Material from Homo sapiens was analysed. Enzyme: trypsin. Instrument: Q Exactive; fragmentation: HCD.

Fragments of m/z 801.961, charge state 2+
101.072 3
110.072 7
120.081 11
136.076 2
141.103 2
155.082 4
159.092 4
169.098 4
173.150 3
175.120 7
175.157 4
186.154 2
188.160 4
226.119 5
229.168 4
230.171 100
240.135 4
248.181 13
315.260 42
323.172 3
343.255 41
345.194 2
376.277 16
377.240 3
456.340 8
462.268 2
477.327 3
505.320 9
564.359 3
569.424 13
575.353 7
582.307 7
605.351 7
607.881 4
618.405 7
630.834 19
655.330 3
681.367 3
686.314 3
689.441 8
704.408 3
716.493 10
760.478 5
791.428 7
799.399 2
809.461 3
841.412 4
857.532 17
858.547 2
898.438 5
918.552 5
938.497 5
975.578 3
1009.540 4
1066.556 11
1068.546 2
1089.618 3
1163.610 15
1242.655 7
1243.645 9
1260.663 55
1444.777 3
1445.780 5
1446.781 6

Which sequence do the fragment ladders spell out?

Converting the precursor at m/z 801.961 (2+) to neutral mass gives 1601.907 Da.

y ladder from the C-terminus, baseline water + proton = 19.018:
y1 175.120: +156.102 = R
y(n) 462.268: +287.148 = a gap, perhaps M + R
y(n) 575.353: +113.085 = L/I
y(n) 791.428: +216.075 = a gap, perhaps D + T, or E + S
y(n) 938.497: +147.069 = F
y(n) 1009.540: +71.043 = A
y(n) 1066.556: +57.016 = G
y(n) 1163.610: +97.054 = P
y(n) 1260.663: +97.053 = P
Step from the final y ion to the whole peptide (MH+): 342.25 = L/I with the terminal +229.16

Partial sequence: [+229.1629]-LPPGAF(216.075 Da)L(287.148 Da)R. L is written for L/I.

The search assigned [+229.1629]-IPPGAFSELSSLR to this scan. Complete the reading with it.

216.075 = SE (calculated 216.075)
287.148 = SSL (calculated 287.148)
Its calculated mass is 1601.898 Da, and the precursor gives 1601.907.

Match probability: 99%
Peak identities: 120.08: immonium F, 155.08: int(PG), 175.12: y1, 226.12: int(PGA), 230.17: whole tag, 315.26: a1, 323.17: int(PPGA), 343.26: b1, 462.27: y4, 575.35: y5, 582.31: y11++, 630.83: y12++, 791.43: y7, 938.50: y8, 1009.54: y9, 1066.56: y10, 1163.61: y11, 1242.66: y12-H2O, 1243.65: y12-NH3, 1260.66: y12